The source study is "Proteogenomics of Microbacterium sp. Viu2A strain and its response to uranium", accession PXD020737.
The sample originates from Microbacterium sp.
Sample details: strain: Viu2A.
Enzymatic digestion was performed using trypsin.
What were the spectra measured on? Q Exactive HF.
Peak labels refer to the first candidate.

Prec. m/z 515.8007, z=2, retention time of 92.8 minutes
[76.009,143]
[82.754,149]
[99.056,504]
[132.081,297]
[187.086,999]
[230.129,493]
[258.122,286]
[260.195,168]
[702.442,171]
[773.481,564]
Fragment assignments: 260.195 is y2 | 702.442 is y6 | 773.481 is y7 | 258.122 is b2 | 230.129 is a2
Peptide call: AWALDTIIK 0.90
Modifications: none | Calculated monoisotopic mass: 1029.5859 Da | Matched intensity: 45% | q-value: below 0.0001 | Measured neutral mass: 1029.587 Da | Residues whose order the peaks leave open: A1-W2, L4-I7, I8-K9